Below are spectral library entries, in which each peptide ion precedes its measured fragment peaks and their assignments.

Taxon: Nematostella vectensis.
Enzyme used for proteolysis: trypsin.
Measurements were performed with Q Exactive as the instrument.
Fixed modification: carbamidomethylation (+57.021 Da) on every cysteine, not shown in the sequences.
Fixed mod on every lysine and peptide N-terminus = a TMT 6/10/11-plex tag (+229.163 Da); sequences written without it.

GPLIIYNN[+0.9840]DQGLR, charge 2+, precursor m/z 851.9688
100.103 42
101.071 68 immonium Q
110.071 125
112.087 75 immonium R-NH3
115.087 56
116.071 42
120.081 116
124.087 226
133.043 45
136.075 107 immonium Y
138.055 57
140.047 254
158.092 137 y1-NH3
168.065 72
175.119 473 y1
176.159 182
182.092 43
183.149 60 int(PL-CO)
188.159 118
209.102 122
211.143 67 int(PL)
230.113 65
230.169 956 cleaved tag
248.180 71
259.196 106 a1
271.176 43 y2-NH3
273.212 60
287.191 344 b1
307.105 43
322.187 73
355.194 49
369.209 51
376.274 177
442.247 43
455.270 72 y4-H2O
469.332 169 a3
470.757 109
473.282 999 y4
497.327 421 b3
571.284 57 y5-NH3
582.416 229 a4
588.308 700 y5
588.350 51
610.411 519 b4
614.289 45
657.330 88
685.325 57 y6-H2O
695.498 44 a5
703.336 148 y6
723.493 326 b5
817.382 48 y7
886.556 128 b6
980.439 131 y8
1000.598 109 b7
1018.612 44
1093.522 205 y9
1115.625 180 b8
1206.609 84 y10
1230.653 185 b9
1416.743 130 y12
1473.770 115
1544.816 79
1545.807 352
1684.927 63
Assignment confidence: 0.99

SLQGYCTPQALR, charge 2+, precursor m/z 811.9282
110.071 169
112.086 87 immonium R-NH3
115.086 115
133.043 130 immonium C(cam)
136.075 139 immonium Y
138.054 132
140.047 582
150.054 54
158.092 130 y1-NH3
158.135 71
164.046 92
168.065 138
175.118 587 y1
176.159 202
182.057 74
188.159 176
204.086 62
226.118 212
230.169 999 cleaved tag
246.155 57
248.180 87
266.078 125
271.176 55 y2-NH3
284.088 71
289.093 73
289.206 168 a1
297.155 120 int(PQA)
307.104 144
317.201 401 b1
325.115 130
355.194 54
369.208 67
376.274 178
402.290 94 a2
430.285 203 b2
447.312 55
513.249 60
530.347 67 a3
539.337 66
555.311 85
558.343 196 b3
567.323 79 y5-NH3
584.349 120 y5
615.364 136 b4
731.402 119
778.426 150 b5
790.414 166
845.425 56 y7
938.457 121 b6
1022.488 50
1039.503 133 b7
1065.509 128 y9
1193.569 85 y10
1265.610 62
1306.641 48 y11
1307.653 158
1336.651 69
1393.672 47
1394.690 157
1448.709 92
1464.716 57
1465.723 369
1466.722 948
1605.848 140
Assignment confidence: 0.99

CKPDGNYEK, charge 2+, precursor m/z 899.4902
100.103 25
140.047 34
158.135 156
175.118 28
176.159 144
188.159 51
229.166 26
230.169 823 cleaved tag
248.180 32
307.104 27
313.242 43
355.193 21
362.205 49 a1
376.274 280 y1
390.198 104 b1
407.227 17
480.271 94 b4++
487.307 29 y2-H2O
505.316 65 y2
633.341 18
656.449 29
668.378 63 y3
682.318 18
701.482 34
703.489 34
704.893 115 y8++
711.856 37 b8++
719.461 168 a2
720.861 28
744.493 39
747.455 253 b2
782.421 31 y4
801.407 24
802.407 60
811.914 57
820.425 63
820.924 173
839.442 484 y5
850.364 18
853.985 32
887.552 25
894.391 28
928.462 19
954.466 21 y6
959.533 516 b4
1034.494 19 y7-NH3
1051.521 361 y7
1130.597 56 b6
1260.715 23
1265.680 27
1293.654 56 b7
1394.705 49 a8
1408.780 67 y8
1411.680 42
1422.704 110 b8
1440.714 74
1465.702 33
1481.713 18
1483.713 59
1568.810 106
1622.813 129
1639.845 327
1640.841 999
1779.956 179
Assignment confidence: 0.99

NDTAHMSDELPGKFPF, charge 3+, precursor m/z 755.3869
104.053 90 immonium M
110.071 999 immonium H
120.081 70 immonium F
136.075 49
176.159 54
230.169 410 cleaved tag
245.127 34 y2-H2O
248.179 30
256.672 36
263.138 216 y2
269.105 32 int(HM)
330.205 36
332.106 29 int(SDE)
334.106 37 int(MSD)
376.274 126
377.237 36
384.192 32
410.204 29 y3
436.216 39
443.277 28
458.280 43
459.239 126 b2
463.148 36 int(MSDE)
471.161 34 int(HMSD)
484.343 59
492.264 80
512.337 266 int(PGK)
539.338 36
550.744 36
560.286 141 b3
562.354 49 int(GKF)
588.425 43
592.757 33
603.329 101 a4
606.352 48
613.307 32 b4-H2O
624.353 33
630.314 28
631.323 592 b4
631.407 259
659.405 301 int(PGKF)
740.386 243 a5
767.462 44 y4
768.381 990 b5
807.397 32
824.485 73 y5
899.421 218 b6
920.518 27
921.536 771 y6
922.419 56
968.443 44 b7-H2O
986.454 132 b7
1016.529 26
1034.619 40 y7
1083.470 130 b8-H2O
1101.480 715 b8
1202.526 213 a9
1212.511 74 b9-H2O
1230.521 482 b9
1297.586 30
1343.577 28
1343.606 35 b10
1352.691 34
1354.705 59
Assignment confidence: 0.99